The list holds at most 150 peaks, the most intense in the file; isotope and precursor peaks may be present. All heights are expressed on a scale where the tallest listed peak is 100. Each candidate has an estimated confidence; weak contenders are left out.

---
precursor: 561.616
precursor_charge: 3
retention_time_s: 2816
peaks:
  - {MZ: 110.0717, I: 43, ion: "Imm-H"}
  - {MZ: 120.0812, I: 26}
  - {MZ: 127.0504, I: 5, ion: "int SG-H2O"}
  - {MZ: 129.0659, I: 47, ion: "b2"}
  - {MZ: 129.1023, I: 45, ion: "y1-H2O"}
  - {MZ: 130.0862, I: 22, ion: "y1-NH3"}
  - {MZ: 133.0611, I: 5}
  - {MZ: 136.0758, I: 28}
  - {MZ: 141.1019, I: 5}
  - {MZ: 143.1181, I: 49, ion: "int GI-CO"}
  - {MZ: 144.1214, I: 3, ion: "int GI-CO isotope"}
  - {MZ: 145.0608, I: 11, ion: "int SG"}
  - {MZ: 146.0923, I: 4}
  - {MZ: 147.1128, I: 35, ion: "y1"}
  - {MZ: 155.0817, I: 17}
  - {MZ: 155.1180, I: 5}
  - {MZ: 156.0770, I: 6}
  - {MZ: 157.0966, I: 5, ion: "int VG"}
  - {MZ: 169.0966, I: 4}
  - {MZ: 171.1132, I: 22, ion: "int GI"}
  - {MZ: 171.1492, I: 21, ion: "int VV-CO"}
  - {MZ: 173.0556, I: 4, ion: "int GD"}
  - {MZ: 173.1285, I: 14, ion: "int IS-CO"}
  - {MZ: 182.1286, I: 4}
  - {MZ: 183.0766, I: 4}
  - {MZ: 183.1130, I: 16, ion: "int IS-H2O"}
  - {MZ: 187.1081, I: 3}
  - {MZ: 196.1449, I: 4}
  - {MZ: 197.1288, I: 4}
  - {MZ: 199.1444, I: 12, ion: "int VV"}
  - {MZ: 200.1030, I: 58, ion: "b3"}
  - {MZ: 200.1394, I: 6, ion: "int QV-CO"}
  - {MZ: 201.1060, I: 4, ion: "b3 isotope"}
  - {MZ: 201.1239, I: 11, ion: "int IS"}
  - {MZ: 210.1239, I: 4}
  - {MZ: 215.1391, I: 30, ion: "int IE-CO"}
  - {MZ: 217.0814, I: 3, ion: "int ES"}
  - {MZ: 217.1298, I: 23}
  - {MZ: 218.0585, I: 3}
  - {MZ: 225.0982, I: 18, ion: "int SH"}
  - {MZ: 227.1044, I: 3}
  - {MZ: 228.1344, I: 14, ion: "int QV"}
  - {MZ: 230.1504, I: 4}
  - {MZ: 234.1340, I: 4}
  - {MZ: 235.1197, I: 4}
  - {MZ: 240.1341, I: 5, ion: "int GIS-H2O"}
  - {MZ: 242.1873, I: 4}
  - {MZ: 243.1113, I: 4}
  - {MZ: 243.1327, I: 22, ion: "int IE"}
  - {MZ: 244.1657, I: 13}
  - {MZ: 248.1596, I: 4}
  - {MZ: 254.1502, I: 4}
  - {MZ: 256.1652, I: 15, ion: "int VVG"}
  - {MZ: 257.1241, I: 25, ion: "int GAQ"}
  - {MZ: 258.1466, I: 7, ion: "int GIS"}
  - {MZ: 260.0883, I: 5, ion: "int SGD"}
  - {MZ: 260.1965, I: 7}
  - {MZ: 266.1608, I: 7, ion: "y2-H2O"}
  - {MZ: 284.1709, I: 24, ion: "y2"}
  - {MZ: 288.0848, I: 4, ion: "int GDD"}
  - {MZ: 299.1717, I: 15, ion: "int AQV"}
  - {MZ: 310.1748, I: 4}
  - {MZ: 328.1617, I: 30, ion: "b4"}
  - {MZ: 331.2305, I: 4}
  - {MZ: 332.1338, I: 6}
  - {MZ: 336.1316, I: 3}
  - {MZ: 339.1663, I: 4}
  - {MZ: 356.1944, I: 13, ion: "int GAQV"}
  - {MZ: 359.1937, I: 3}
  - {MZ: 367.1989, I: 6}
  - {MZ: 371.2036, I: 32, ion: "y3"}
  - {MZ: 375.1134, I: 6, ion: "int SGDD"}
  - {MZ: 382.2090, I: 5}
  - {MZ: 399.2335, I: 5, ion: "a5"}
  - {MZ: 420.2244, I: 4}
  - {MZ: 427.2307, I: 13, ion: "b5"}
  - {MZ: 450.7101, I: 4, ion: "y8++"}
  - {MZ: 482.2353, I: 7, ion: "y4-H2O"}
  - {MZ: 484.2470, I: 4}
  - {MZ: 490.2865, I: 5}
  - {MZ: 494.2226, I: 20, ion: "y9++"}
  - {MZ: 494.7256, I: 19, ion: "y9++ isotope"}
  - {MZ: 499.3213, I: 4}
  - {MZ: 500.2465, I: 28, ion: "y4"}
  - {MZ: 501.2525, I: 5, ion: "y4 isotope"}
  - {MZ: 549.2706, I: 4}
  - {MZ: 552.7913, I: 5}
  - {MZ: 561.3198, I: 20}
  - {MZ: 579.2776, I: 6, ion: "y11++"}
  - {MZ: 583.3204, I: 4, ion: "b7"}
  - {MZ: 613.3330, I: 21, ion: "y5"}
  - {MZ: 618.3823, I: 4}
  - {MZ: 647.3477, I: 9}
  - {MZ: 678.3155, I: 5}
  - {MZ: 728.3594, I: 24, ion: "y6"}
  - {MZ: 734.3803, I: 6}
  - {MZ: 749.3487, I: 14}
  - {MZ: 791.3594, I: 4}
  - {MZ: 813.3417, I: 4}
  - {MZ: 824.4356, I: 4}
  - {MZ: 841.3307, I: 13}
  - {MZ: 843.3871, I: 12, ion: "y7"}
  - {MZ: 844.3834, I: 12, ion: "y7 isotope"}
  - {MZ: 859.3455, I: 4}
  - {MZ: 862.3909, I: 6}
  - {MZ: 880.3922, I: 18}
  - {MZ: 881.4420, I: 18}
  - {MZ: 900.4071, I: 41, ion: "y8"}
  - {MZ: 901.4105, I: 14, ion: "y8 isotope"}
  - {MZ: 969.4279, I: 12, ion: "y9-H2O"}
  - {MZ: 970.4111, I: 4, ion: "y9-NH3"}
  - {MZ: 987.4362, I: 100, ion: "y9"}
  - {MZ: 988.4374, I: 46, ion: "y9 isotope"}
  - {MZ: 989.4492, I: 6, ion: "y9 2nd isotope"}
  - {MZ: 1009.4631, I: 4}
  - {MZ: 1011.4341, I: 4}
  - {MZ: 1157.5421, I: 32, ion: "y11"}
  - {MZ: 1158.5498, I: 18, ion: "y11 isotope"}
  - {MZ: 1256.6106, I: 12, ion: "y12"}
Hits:
- AGAQVVGISGDDIESHK [high]
Backbone bonds with an ion: 15 of 16
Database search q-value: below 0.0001
Protein match: Peroxiredoxin Q, chloroplastic (LOC101243905, A0A3Q7H8S0)
Observed mass: 1681.826 Da
Order taken from the database: A1-G2

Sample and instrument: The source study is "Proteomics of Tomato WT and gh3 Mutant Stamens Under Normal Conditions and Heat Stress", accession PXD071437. Sampled organism(s): Solanum lycopersicum. Conditions of this sample: strain: Micro-Tom; material: stamens from 10 mm floral buds. enzyme=trypsin. The mass spectrometer used for acquisition was Q Exactive.